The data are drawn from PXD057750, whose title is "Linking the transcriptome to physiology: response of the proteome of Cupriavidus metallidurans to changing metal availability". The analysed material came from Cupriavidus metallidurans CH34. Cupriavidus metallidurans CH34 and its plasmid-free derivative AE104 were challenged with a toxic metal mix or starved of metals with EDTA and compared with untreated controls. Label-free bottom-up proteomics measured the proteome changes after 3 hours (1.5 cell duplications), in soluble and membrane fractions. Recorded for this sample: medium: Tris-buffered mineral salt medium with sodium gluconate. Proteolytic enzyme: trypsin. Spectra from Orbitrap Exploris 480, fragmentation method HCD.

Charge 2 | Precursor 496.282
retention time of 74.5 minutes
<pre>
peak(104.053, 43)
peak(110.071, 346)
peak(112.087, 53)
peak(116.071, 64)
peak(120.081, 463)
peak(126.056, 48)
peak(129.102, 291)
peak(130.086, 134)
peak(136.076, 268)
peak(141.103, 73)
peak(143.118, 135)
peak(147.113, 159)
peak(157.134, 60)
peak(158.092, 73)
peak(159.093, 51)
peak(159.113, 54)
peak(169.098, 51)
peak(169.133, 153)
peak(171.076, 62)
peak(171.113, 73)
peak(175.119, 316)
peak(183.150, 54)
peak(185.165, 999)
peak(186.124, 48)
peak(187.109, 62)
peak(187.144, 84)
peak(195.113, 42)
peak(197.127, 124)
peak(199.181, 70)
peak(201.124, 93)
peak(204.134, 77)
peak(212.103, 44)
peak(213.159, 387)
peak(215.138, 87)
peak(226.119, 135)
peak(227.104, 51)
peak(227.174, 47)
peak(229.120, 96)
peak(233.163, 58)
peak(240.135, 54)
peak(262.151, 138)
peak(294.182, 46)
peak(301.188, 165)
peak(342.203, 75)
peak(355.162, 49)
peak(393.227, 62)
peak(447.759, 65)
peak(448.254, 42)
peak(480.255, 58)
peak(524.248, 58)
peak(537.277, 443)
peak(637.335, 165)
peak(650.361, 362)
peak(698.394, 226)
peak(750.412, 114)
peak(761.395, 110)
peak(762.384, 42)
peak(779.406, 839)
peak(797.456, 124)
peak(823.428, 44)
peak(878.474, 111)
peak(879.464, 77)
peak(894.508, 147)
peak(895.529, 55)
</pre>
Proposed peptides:
1) LVELGSFAR (prob. 99%)
Modifications: none; Intensity explained: 50%; Organism: Cupriavidus metallidurans; Observed mass: 990.549 Da
Identified fragments:
112.087,imm(R-17)
120.081,imm(F)
143.118,int LG-28
158.092,y(1)-17
171.113,int LG
175.119,y(1)
185.165,a(2)
213.159,b(2)
342.203,b(3)
393.227,y(3)
480.255,y(4)
537.277,y(5)
650.361,y(6)
761.395,y(7)-18
762.384,y(7)-17
779.406,y(7)
878.474,y(8)